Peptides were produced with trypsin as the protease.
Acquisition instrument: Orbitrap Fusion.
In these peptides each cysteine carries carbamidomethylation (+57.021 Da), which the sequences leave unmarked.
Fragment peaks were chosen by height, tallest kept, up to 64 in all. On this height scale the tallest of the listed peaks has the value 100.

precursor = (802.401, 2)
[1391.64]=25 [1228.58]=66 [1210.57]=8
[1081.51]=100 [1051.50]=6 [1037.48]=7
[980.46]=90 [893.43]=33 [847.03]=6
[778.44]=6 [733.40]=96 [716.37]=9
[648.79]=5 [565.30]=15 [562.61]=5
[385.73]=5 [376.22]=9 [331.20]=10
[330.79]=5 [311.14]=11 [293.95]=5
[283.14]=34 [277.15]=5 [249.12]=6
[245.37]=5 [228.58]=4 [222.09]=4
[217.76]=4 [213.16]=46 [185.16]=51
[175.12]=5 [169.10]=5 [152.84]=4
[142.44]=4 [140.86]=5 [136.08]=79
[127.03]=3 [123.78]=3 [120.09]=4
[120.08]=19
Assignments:
  175.12 y1+
  565.30 y4+
  733.40 y6+
  893.43 y7+
  980.46 y8+
  1081.51 y9+
  1228.58 y10+
  1391.64 y11+
  213.16 b2+
  376.22 b3+
  716.37 y6-NH3+
  1210.57 y10-H2O+
  185.16 a2+
  169.10 int PA
  249.12 int FT
  277.15 int LY
  283.14 int YF-CO
  311.14 int YF
  120.08 imm(F)
  136.08 imm(Y)
Potential peptides:
1. VLYFTSCPAYNLR	0.99
Elemental formula: C74H110N18O20S | Calculated monoisotopic mass: 1602.7864 Da | Explained intensity: 87% | Backbone bonds with an ion: 8 of 12 | Measured neutral mass: 1602.787 Da | Order not fixed by the main ion series: V1-L2, P8-A9, Y10-L12